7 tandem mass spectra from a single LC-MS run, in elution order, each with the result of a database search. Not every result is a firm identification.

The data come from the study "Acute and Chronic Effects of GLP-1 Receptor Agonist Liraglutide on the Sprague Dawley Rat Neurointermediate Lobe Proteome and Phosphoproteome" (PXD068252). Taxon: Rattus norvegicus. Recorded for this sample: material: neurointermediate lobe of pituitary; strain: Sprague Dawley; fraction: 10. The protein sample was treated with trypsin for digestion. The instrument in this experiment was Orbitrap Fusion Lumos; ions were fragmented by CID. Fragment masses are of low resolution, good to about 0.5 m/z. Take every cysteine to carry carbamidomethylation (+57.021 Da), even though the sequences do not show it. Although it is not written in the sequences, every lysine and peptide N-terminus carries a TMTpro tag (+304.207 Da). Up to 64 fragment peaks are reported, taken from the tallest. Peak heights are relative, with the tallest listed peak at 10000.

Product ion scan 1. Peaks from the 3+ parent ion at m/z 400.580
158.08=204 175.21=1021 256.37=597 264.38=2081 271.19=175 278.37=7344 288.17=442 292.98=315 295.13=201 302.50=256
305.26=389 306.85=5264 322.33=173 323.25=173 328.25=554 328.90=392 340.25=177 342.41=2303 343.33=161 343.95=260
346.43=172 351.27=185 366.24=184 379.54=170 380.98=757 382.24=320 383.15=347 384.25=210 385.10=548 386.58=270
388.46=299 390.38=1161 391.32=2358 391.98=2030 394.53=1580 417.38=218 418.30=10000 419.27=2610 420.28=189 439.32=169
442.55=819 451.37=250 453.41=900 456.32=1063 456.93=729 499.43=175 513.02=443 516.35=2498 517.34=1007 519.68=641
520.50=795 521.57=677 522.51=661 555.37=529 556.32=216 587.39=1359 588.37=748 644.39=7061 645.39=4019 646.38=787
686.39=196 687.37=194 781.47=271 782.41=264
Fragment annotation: 158.08 is y1-NH3+; 175.21 is y1+; 278.37 is b2++; 288.17 is y2+; 306.85 is b3++; 342.41 is b4++; 390.38 is a1+; 391.32 is y7++; 394.53 is precursor-H2O+++; 418.30 is b1+; 419.27 is b1+ isotope; 456.32 is b6++; 513.02 is b7++; 516.35 is y4+; 517.34 is y4+ isotope; 555.37 is b2+; 556.32 is b2+ isotope; 587.39 is y5+; 644.39 is y6+; 781.47 is y7+
Match: IHGADIIR picked at isotope +1
Estimated confidence: confident
Alternatives: n/a
Monoisotopic mass: 1197.7154 Da
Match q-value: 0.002

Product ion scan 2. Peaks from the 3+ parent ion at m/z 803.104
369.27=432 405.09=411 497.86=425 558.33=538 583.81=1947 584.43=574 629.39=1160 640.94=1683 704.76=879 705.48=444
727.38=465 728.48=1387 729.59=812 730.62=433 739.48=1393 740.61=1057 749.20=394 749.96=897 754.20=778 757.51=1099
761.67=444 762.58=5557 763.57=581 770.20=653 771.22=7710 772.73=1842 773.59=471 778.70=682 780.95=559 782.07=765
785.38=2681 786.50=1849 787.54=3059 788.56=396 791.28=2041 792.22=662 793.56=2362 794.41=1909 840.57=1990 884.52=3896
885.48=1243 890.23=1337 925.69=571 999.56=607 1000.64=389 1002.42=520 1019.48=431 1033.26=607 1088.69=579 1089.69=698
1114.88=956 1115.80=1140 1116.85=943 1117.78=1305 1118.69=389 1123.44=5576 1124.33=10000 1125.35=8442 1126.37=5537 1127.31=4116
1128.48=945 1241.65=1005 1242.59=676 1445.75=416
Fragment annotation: 369.27 is b1++; 497.86 is b3++; 558.33 is y5+; 583.81 is b5++; 629.39 is y6+; 640.94 is b6++; 728.48 is y7+; 729.59 is y7+ isotope; 762.58 is b8++; 782.07 is b9-H2O++; 840.57 is b10++; 884.52 is y9+; 885.48 is y9+ isotope; 890.23 is b11++; 925.69 is b12++; 999.56 is y10+; 1000.64 is y10+ isotope; 1033.26 is b14++; 1241.65 is y12+; 1242.59 is y12+ isotope
Match: KAWGN[+0.9840]NQDGVVASQPAR
Estimated confidence: likely
Alternatives: KAWGNN[+0.9840]QDGVVASQPAR, unlikely
The peaks do not settle the modification site.
Protein match: Synaptosomal-associated protein 25 (Snap25, P60881)
Protein's organism: Rattus norvegicus

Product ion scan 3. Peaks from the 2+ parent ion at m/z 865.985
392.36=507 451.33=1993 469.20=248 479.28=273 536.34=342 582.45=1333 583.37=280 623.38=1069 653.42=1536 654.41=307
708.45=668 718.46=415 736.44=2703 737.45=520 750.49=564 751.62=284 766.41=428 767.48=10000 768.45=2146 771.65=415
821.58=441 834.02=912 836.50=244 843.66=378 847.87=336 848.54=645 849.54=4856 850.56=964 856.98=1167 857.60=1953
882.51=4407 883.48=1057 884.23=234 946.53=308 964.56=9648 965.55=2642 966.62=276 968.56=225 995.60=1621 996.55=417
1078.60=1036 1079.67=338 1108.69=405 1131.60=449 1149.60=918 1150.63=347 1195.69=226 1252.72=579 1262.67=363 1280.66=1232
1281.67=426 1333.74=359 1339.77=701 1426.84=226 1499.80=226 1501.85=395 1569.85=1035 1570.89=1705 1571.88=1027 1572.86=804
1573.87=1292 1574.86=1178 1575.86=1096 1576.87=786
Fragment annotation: 392.36 is b1+; 451.33 is y1+ or a2+; 479.28 is b2+; 536.34 is b3+; 582.45 is y2+; 583.37 is y2+ isotope; 623.38 is b4+; 653.42 is y3+; 654.41 is y3+ isotope; 708.45 is a5+; 718.46 is b5-H2O+; 736.44 is b5+; 737.45 is b5+ isotope; 750.49 is y4-NH3+; 751.62 is y4-NH3+ isotope; 767.48 is y4+; 768.45 is y4+ isotope; 821.58 is a6+; 849.54 is b6+; 850.56 is b6+ isotope; 856.98 is precursor-H2O++; 882.51 is y5+; 883.48 is y5+ isotope; 946.53 is b7-H2O+; 964.56 is b7+; 965.55 is b7+ isotope; 995.60 is y6+; 996.55 is y6+ isotope; 1078.60 is b8+; 1079.67 is b8+ isotope; 1108.69 is y7+; 1131.60 is b9-H2O+; 1149.60 is b9+; 1150.63 is b9+ isotope; 1195.69 is y8+; 1262.67 is b10-H2O+; 1280.66 is b10+; 1281.67 is b10+ isotope; 1339.77 is y10+
Match: SSGSLLN[+0.9840]NAMK
Estimated confidence: confident
Alternatives: n/a
Monoisotopic mass: 1729.9530 Da
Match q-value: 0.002

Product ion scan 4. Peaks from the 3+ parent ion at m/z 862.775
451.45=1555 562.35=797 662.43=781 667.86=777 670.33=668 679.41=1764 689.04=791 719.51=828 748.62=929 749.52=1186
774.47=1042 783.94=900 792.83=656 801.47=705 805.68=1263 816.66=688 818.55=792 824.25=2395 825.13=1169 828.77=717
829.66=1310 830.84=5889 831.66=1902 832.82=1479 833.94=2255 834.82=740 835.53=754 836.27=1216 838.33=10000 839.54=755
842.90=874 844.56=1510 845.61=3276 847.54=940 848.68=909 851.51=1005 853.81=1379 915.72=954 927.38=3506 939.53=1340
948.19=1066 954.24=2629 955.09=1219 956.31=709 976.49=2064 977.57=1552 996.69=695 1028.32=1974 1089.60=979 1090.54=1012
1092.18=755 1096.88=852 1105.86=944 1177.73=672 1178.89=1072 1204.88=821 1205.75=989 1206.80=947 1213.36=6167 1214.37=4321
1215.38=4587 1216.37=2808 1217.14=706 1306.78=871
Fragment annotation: 451.45 is y1+; 662.43 is y4+; 679.41 is b4+; 719.51 is y5+; 805.68 is b11++; 824.25 is y12++; 939.53 is b6+; 976.49 is y7+; 977.57 is y7+ isotope; 1089.60 is y8+; 1105.86 is y17++
Match: ATSDMELRQCLPCGPGGK picked at isotope +1
Estimated confidence: confident
Alternatives: n/a
Monoisotopic mass: 2584.3057 Da
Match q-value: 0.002
Protein match: Vasopressin-neurophysin 2-copeptin (Avp, P01186)
Protein's organism: Rattus norvegicus

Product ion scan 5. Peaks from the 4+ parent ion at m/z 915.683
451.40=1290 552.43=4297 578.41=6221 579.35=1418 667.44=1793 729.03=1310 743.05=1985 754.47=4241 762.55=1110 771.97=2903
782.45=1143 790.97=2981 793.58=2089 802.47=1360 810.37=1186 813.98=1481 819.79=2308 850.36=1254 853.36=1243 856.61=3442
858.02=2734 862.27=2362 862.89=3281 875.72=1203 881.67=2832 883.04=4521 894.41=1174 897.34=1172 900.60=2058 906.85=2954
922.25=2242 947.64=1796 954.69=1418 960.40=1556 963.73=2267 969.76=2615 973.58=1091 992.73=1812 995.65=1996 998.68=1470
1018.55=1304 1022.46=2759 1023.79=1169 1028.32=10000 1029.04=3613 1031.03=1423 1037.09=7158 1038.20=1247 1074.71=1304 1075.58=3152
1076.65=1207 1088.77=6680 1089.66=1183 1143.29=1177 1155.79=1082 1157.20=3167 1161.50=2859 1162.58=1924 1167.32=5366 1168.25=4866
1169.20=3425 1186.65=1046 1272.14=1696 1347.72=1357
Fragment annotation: 451.40 is y1+; 552.43 is y2+; 578.41 is b3+; 579.35 is b3+ isotope; 667.44 is y3+; 729.03 is b10++; 743.05 is y11++; 754.47 is y4+; 771.97 is b18+++; 782.45 is b5+; 790.97 is b19+++; 793.58 is b11++; 858.02 is b12++; 881.67 is b22+++; 900.60 is y5-NH3+ or y14-H2O++; 922.25 is b14++; 960.40 is y23+++; 969.76 is b24+++; 973.58 is y16++; 995.65 is b15++; 1018.55 is y6+; 1028.32 is y25+++; 1037.09 is b26+++; 1075.58 is y7+; 1076.65 is y7+ isotope; 1088.77 is b17++; 1157.20 is b18++; 1167.32 is y19++; 1186.65 is y8-NH3+; 1347.72 is y10+
Match: SAN[+0.9840]GFPYREEEEGAFGEHGSQGTYSDTK
Estimated confidence: probable
Alternatives: n/a
Monoisotopic mass: 3658.6945 Da
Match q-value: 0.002
Protein match: Microtubule-associated protein 2 (Map2, P15146)
Protein's organism: Rattus norvegicus

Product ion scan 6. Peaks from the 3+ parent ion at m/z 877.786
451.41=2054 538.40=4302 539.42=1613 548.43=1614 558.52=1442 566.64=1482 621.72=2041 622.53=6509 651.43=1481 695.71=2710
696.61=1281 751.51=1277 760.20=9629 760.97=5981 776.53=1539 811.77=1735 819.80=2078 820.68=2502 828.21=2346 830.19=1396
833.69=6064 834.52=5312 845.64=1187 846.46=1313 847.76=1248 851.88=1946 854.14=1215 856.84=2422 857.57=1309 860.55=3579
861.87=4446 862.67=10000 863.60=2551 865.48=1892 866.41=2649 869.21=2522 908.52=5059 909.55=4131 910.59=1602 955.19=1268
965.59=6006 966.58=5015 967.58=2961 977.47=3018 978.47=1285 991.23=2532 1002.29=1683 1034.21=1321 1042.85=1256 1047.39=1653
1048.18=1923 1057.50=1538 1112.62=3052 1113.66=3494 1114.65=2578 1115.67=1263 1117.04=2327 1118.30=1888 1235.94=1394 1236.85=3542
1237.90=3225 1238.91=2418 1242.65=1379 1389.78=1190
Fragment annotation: 451.41 is y1+; 538.40 is y2+; 539.42 is y2+ isotope; 621.72 is b8++ or y8++; 651.43 is y3+; 695.71 is b9++; 760.20 is b10++; 833.69 is b11++; 861.87 is b12++; 908.52 is y5+; 965.59 is y6+; 977.47 is b6+; 978.47 is b6+ isotope; 1034.21 is y15++; 1112.62 is y7+; 1242.65 is b8+; 1389.78 is b9+
Match: CVGLQDHQFEFGPCISK picked at isotope +1
Estimated confidence: confident
Alternatives: n/a
Monoisotopic mass: 2629.3278 Da
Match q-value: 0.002

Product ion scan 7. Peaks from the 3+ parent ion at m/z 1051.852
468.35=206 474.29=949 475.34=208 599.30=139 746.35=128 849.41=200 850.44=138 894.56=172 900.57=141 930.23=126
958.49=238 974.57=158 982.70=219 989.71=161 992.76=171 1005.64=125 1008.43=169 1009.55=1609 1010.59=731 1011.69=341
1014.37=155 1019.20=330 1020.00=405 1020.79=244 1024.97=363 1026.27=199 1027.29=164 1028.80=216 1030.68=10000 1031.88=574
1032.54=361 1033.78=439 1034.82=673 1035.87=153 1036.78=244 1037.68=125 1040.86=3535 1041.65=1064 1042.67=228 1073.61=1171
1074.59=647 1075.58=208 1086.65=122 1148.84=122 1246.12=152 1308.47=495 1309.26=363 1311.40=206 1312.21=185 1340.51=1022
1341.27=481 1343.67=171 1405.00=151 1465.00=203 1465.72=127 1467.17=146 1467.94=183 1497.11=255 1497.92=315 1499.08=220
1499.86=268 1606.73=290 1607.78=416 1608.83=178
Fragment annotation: 468.35 is b1+; 474.29 is y4+; 475.34 is y4+ isotope; 958.49 is b5+; 1040.86 is y20++; 1073.61 is b6+; 1340.51 is b22++; 1606.73 is y15-H2O+; 1607.78 is y15-NH3+; 1608.83 is y15-NH3+ isotope
Match: YMM[+15.9949]IVDPAISSSGPAGSYRPYDEGLR picked at isotope +1
Estimated confidence: likely
Alternatives: YM[+15.9949]MIVDPAISSSGPAGSYRPYDEGLR picked at isotope +1, unlikely
The peaks do not settle the modification site.
Protein match: Lysosomal alpha-glucosidase (Gaa, Q6P7A9)
Protein's organism: Rattus norvegicus